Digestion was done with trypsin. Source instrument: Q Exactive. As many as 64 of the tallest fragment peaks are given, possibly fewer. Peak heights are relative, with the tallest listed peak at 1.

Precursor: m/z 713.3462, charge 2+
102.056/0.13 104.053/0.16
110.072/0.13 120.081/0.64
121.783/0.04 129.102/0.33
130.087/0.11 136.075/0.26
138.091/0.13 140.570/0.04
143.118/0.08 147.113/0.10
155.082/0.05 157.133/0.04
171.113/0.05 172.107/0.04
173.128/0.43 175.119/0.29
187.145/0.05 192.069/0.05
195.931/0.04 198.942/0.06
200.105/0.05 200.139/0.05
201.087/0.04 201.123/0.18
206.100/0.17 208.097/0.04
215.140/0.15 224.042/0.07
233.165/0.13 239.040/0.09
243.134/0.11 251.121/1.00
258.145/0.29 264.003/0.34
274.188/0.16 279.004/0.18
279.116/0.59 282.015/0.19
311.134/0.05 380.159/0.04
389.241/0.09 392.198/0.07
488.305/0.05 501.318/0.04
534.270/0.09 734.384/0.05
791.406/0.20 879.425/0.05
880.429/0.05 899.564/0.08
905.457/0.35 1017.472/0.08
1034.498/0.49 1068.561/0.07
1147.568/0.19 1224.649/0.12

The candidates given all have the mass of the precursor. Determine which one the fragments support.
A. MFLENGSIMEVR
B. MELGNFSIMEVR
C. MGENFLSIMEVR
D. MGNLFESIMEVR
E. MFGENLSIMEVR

Candidate A, MFLENGSIMEVR.

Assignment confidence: 99%
Peak annotations:
y(1)	175.12
y(2)	274.19
y(4)	534.27
y(6)	734.38
y(7)	791.41
y(8)	905.46
y(9)	1034.50
y(10)	1147.57
b(2)	279.12
b(3)	392.20
y(9)-NH3	1017.47
a(2)	251.12
internal SI-CO	173.13
internal SI	201.12
internal LE-CO	215.14
internal LE	243.13
internal GSI	258.15
immonium E	102.06
immonium M	104.05
immonium F	120.08